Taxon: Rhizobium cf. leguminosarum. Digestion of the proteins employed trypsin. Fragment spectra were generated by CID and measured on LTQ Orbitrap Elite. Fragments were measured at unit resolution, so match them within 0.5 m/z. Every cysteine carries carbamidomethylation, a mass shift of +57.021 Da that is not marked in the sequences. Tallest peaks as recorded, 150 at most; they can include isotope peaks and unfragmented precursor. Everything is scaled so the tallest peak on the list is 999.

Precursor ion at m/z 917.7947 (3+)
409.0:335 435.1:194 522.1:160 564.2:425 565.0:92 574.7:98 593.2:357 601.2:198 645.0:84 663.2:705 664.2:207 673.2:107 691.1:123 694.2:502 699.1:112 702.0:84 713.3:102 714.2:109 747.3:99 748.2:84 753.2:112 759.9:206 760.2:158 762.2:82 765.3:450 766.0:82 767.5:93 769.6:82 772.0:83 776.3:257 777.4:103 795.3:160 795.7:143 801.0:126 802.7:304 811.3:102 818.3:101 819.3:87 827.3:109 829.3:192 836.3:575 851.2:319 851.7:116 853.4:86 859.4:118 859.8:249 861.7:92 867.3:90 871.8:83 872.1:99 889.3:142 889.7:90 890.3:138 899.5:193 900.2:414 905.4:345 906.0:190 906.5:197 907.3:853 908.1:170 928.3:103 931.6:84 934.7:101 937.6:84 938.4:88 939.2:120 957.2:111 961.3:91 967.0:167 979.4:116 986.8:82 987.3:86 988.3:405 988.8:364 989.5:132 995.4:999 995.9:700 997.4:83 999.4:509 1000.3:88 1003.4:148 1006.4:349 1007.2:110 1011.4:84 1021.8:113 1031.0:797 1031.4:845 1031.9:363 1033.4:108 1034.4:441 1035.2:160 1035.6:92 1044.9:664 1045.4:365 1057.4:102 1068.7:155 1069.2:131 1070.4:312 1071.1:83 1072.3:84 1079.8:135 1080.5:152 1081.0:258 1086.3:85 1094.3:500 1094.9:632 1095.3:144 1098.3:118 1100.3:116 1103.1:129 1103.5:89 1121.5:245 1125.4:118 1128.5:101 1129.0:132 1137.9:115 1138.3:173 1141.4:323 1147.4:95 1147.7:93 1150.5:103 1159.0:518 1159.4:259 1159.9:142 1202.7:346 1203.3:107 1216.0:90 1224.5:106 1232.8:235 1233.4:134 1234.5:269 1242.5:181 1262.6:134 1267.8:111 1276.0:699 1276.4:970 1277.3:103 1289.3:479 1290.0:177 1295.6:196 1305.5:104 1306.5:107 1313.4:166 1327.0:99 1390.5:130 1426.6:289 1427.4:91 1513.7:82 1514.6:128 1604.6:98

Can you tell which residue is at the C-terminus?
Arginine, i.e. R.

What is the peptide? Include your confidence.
{"VTFEDVAGVDEAKQDLEEIVEFLR": "high"}

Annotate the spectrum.
y(3) 435.1
y(4) 564.2
y(4)+i 565.0
y(5) 663.2
y(5)+i 664.2
y(12)(2+) 759.9
b(7) 762.2
y(6) 776.3
y(6)+i 777.4
y(13)(2+) 795.3
b(15)(2+) 802.7
b(16)(2+) 859.4
y(7) 905.4
y(16)(2+) 967.0
b(18)(2+) 988.3
y(17)(2+) 995.4
y(18)(2+) 1031.4
b(10) 1033.4
y(8) 1034.4
b(19)(2+) 1044.9
y(19)(2+) 1080.5
b(20)(2+) 1094.9
y(20)(2+) 1137.9
y(9) 1147.4
b(21)(2+) 1159.0
y(21)(2+) 1202.7
b(22)(2+) 1232.8
b(12) 1233.4
y(10) 1262.6
y(22)(2+) 1276.4
b(23)(2+) 1289.3
y(11) 1390.5
b(15) 1604.6